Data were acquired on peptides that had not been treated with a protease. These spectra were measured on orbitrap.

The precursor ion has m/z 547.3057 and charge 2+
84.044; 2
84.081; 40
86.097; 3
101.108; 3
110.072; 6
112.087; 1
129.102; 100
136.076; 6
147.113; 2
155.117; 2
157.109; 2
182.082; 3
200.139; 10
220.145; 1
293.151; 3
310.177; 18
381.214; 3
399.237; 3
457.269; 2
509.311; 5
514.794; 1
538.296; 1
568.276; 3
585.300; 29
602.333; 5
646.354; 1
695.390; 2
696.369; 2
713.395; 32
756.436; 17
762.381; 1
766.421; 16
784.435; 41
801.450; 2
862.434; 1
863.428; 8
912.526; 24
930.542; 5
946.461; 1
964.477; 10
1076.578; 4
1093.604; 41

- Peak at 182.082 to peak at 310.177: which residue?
  The spacing comes out at 128.095. That corresponds to lysine (K), residue mass 128.095.

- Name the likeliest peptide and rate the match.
  1) RLEADKAKY, near certain, 99%

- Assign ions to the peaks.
  - E-H2O immonium, 84.044
- K-NH3 immonium, 84.081
- L/I immonium, 86.097
- K immonium, 101.108
- R-NH3 immonium, 112.087
- Y immonium, 136.076
- y1, 182.082
- int. KA, 200.139
- b5 2+, 293.151
- y2, 310.177
- y3, 381.214
- b3, 399.237
- y4, 509.311
- precursor-H2O 2+, 538.296
- b5-NH3, 568.276
- b5, 585.300
- b6-H2O, 695.390
- b6-NH3, 696.369
- b6, 713.395
- a7, 756.436
- b7-H2O, 766.421
- b7, 784.435
- b8, 912.526
- precursor, 1093.604

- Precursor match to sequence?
  Calculated m/z: 547.3037; error: +3.7 ppm.

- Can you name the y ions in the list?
  y1, y2, y3 and y4.

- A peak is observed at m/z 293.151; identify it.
  Ion: b5 2+. m/z: 293.151. Corresponds to the first 5 residues (RLEAD), charge 2+.